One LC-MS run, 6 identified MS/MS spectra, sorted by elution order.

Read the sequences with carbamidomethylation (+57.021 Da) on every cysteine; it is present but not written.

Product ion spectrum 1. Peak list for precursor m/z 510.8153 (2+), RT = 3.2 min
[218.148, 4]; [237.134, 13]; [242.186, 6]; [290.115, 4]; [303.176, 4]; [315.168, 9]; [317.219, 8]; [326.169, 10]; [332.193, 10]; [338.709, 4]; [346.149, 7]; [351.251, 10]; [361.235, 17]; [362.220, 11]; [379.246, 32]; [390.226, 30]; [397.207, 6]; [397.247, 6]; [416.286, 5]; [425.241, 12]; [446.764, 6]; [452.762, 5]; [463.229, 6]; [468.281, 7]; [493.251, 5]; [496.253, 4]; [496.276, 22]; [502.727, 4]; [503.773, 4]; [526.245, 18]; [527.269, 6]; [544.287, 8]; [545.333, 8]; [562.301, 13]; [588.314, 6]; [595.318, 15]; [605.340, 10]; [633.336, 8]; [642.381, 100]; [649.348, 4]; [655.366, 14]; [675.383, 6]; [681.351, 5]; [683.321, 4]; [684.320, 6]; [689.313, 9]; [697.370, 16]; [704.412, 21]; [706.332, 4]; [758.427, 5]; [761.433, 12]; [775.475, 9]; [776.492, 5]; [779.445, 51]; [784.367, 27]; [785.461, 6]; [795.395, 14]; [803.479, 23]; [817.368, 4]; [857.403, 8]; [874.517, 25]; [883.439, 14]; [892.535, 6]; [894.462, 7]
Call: KIHPDVIAK
Reliability: fairly high, 95%
Not ruled out: KIHPDIVAK - very low, 5%
Two adjacent residues could be the other way round.
Interpreted peaks for the leading candidate: 642.381 y6 | 779.445 y7 | 379.246 b3 | 390.226 y7(2+) | 874.517 b8 | 803.479 b7 | 496.276 int. PDVIA | 361.235 b3-H2O | 761.433 y7-H2O | 425.241 int. PDVI | 362.220 b3-NH3 | 351.251 a3 | 545.333 y5 | 446.764 y8(2+) | 463.229 int. IHPD | 785.461 b7-H2O | 242.186 b2 | 892.535 y8 | 218.148 y2

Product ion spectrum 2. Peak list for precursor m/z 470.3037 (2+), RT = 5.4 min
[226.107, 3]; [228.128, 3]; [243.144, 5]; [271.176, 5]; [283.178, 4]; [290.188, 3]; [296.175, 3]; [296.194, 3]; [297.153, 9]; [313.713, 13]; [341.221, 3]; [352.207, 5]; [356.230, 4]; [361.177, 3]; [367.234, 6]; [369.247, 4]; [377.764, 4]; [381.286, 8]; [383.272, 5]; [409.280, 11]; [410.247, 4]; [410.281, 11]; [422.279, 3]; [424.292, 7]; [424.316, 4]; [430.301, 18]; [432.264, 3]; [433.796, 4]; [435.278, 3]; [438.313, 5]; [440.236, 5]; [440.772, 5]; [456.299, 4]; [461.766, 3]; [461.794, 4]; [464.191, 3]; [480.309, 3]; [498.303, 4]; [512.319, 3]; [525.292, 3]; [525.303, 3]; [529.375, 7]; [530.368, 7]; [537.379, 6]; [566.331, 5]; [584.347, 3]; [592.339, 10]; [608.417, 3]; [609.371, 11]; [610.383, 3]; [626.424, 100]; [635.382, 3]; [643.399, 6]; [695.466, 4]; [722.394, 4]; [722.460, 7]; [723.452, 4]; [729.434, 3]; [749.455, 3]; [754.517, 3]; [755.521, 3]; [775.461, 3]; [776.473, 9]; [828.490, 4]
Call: ANKPVIVAK
Reliability: high, 98%
Interpreted peaks: 626.424 y6 | 430.301 y4 | 313.713 y6(2+) | 409.280 int. PVIV | 297.153 b3-NH3 | 776.473 b8-NH3 | 529.375 y5 | 722.460 b7 | 243.144 int. NK | 377.764 y7(2+) | 369.247 y7-NH3(2+) | 461.794 precursor-NH3(2+) | 754.517 y7 | 296.175 b3-H2O

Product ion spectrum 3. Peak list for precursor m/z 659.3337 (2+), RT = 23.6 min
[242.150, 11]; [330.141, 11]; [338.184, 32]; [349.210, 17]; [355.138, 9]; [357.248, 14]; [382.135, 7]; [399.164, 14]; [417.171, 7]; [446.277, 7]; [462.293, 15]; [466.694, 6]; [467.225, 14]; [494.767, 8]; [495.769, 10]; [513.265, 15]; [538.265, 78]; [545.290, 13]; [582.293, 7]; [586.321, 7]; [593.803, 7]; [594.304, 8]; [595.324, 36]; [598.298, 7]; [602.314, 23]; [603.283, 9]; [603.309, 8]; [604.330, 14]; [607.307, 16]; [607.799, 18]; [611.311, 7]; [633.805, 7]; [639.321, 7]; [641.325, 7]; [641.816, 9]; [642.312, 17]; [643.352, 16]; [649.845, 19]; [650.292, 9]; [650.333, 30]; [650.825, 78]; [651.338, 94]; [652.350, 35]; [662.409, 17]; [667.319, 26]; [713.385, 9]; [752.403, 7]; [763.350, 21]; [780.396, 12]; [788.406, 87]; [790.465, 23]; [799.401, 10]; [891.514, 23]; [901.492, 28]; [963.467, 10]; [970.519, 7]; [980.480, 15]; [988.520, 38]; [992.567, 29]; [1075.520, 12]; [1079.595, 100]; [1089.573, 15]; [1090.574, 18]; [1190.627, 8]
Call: NNTSIHLAEYR
Reliability: high, 99%
Interpreted peaks: 651.338 y5 | 788.406 y6 | 650.825 precursor-NH3(2+) | 538.265 y4 | 988.520 y8 | 338.184 y2 | 650.333 precursor-H2O(2+) | 901.492 y7 | 667.319 b6 | 602.314 y10(2+) | 1090.574 y9 isotope | 1089.573 y9 | 980.480 b9 | 467.225 y3 | 399.164 b4-H2O | 545.290 y9(2+) | 780.396 b7 | 330.141 b3 | 963.467 b9-NH3 | 650.292 b6-NH3 | 494.767 y8(2+) | 594.304 y10-NH3(2+) isotope | 970.519 y8-H2O | 639.321 a6 | 752.403 a7 | 417.171 b4 | 593.803 y10-NH3(2+)

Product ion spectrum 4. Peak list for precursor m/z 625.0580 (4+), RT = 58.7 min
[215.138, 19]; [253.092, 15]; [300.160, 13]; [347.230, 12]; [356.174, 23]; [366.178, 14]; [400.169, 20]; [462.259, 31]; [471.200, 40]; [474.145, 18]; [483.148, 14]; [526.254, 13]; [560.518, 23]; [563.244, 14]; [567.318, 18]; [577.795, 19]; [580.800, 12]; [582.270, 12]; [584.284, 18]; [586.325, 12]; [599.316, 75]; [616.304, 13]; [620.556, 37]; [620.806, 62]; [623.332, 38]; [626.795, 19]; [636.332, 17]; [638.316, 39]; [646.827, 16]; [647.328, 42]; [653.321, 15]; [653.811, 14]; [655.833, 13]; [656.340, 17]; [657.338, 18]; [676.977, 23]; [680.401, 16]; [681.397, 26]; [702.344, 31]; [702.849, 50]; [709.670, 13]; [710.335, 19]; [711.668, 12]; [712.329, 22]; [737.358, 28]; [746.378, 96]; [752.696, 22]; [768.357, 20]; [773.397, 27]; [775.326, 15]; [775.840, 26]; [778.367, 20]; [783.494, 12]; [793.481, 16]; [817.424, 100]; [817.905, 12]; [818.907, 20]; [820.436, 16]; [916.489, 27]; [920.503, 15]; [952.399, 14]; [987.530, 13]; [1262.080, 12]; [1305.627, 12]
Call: EIKVDLIHDDDQCVAFHDISK
Reliability: fairly high, 90%
Interpreted peaks: 817.424 y7 | 746.378 y6 | 599.316 y5 | 620.806 precursor-NH3(4+) | 702.849 b12-NH3(2+) | 647.328 b11(2+) | 471.200 int. AFHD | 638.316 b11-H2O(2+) | 620.556 precursor-H2O(4+) | 702.344 b12-H2O(2+) | 462.259 y4 | 916.489 y8 | 356.174 int. AFH | 215.138 a2 | 474.145 int. DDDQ | 567.318 b5-H2O | 793.481 b7-H2O | 680.401 b6-H2O | 253.092 int. HD | 775.326 y13(2+) | 366.178 int. IHD | 483.148 int. HDDD | 709.670 y18(3+) | 300.160 y5(2+) | 580.800 b10-H2O(2+) | 347.230 y3

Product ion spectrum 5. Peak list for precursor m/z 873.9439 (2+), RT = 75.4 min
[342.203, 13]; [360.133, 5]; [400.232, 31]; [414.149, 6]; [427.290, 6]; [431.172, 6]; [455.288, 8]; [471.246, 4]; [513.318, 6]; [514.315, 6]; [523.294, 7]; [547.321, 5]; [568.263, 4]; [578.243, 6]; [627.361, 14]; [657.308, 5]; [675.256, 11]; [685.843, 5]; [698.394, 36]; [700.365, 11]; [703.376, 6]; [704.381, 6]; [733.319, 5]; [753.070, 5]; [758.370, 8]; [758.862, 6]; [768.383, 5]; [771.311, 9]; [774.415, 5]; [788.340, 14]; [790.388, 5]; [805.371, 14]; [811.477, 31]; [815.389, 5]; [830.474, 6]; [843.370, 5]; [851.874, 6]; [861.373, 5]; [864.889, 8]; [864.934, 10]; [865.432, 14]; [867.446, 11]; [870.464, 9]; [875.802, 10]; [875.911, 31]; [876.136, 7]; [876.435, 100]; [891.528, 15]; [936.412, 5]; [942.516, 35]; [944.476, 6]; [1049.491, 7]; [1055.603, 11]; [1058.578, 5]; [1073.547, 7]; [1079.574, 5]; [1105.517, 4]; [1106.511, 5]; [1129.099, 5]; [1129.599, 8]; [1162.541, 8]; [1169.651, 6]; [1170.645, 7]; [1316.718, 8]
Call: MGNGAFNLMIANLPQR
Reliability: high, 99%
Interpreted peaks: 698.394 y6 | 942.516 y8 | 400.232 y3 | 811.477 y7 | 627.361 y5 | 865.432 precursor-NH3(2+) | 788.340 b8-NH3 | 805.371 b8 | 1055.603 y9 | 675.256 b7-NH3 | 864.934 precursor-H2O(2+) | 1316.718 y11 | 1049.491 b10 | 1170.645 y10 isotope | 1169.651 y10 | 578.243 b6 | 414.149 b5-NH3 | 513.318 y4 | 431.172 b5 | 360.133 b4 | 936.412 b9

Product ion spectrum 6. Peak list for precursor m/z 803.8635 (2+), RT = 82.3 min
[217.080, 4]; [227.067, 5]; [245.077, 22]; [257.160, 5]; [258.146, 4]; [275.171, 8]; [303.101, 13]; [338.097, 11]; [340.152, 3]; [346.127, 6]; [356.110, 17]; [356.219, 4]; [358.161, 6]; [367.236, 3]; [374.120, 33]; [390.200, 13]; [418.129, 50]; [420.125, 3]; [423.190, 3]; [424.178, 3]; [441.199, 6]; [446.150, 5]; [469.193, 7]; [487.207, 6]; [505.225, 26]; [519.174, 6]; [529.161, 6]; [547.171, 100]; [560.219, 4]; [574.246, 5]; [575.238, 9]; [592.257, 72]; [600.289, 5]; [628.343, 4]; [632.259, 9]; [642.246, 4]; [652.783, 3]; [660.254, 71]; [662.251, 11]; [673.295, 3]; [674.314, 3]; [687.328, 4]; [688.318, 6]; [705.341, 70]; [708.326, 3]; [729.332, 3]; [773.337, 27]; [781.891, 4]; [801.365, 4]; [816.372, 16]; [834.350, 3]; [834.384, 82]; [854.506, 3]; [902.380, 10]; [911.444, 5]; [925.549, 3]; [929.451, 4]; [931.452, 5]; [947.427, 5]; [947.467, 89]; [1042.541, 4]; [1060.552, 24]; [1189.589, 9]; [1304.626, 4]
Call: (ac)-MEDEILELSDDQK
Reliability: high, 99%
Interpreted peaks: 547.171 b4 | 947.467 y8 | 834.384 y7 | 592.257 y5 | 660.254 b5 | 705.341 y6 | 418.129 b3 | 374.120 int. EDE | 773.337 b6 | 505.225 y4 | 1060.552 y9 | 245.077 int. ED | 356.110 int. EDE-H2O | 816.372 y7-H2O | 390.200 y3 | 303.101 b2 | 902.380 b7 | 1189.589 y10 | 632.259 a5 | 275.171 y2 | 519.174 a4 | 529.161 b4-H2O | 487.207 int. EDEI | 688.318 y6-NH3 | 358.161 int. DEI | 257.160 y2-H2O | 446.150 int. SDDQ | 227.067 int. ED-H2O | 574.246 y5-H2O | 1304.626 y11 | 356.219 int. EIL | 929.451 y8-H2O | 258.146 y2-NH3 | 687.328 y6-H2O | 217.080 int. ED-CO | 1042.541 y9-H2O | 642.246 b5-H2O | 340.152 int. DEI-H2O | 708.326 y12-H2O(2+)

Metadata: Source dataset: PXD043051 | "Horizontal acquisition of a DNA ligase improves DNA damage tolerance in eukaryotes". Biological source: Adineta vaga. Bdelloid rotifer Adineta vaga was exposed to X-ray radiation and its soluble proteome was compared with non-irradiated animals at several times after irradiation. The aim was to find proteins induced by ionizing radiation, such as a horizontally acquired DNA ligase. Recorded for this sample: material: whole animal soluble protein extract. The digest was prepared with trypsin. Which instrument? timsTOF Pro.